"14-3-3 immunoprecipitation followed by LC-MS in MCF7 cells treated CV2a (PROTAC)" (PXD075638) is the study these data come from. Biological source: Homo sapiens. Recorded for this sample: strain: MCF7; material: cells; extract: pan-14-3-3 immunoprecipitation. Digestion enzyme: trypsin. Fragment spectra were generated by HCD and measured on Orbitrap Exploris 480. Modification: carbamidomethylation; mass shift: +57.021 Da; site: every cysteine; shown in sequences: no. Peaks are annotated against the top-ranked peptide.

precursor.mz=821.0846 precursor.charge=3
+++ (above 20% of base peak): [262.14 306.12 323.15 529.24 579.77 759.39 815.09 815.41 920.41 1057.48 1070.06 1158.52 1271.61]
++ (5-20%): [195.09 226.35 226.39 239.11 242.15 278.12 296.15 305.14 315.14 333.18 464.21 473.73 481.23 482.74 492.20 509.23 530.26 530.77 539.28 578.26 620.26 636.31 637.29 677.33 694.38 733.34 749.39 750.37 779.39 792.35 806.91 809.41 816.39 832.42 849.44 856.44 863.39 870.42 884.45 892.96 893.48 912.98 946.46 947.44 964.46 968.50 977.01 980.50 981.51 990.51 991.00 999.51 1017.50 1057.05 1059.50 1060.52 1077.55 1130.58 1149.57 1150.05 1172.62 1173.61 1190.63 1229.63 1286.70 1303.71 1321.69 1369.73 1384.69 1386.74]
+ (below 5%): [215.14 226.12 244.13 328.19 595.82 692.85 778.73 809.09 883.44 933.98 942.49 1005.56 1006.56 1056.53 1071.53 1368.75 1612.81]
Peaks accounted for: 815.41 precursor-NH3+++; 920.41 y9; 1057.48 y10; 1158.52 y11; 529.24 y10++; 323.15 b3; 262.14 y2; 759.39 y20+++; 306.12 b3-NH3; 1070.06 y19++; 1271.61 y12; 579.77 y11++; 947.44 b8-NH3; 333.18 y3; 1077.55 b9; 482.74 b8++; 620.26 b5-NH3; 964.46 b8; 977.01 y18++; 1060.52 b9-NH3; 1190.63 b10; 677.33 y6; 991.00 b18-NH3++; 912.98 y17++; 1173.61 b10-NH3; 856.44 y16++; 750.37 b6; 733.34 b6-NH3; 863.39 y8; 884.45 b16-NH3++; 749.39 y14++; 509.23 b4; 539.28 b9++; 637.29 b5; 492.20 b4-NH3; 968.50 y18-NH3++; 636.31 y12++; 305.14 b3-H2O; 946.46 b8-H2O; 578.26 y5; 999.51 b18++; 195.09 int. GH; 1386.74 b12-H2O; 792.35 y7; 239.11 int. TH; 315.14 int. WQ; 1384.69 y13; 473.73 b8-H2O++; 990.51 b18-H2O++; 806.91 y15++; 1172.62 b10-H2O; 849.44 b7; 832.42 b7-NH3; 481.23 a4; 530.77 b9-NH3++; 1303.71 b11; 892.96 b16++; 694.38 b12-NH3++; 242.15 int. QI; 933.98 b17-NH3++; 328.19 int. IVD; 244.13 y2-H2O; 215.14 int. LT; 692.85 y13++; 1056.53 b19-NH3++; 942.49 b17++; 1612.81 y15; 595.82 b10++
Sequences that fit:
  QGHWQIVDLLLTHGADVNMADK: 0.99
Molecular formula: C108H169N31O33S
Calculated monoisotopic mass: 2460.2220 Da
Error: +4.1 ppm
Cleavages seen: 19 of 21
Protein match: Protein TANC2 (TANC2, Q9HCD6)
Protein positions: 1077-1098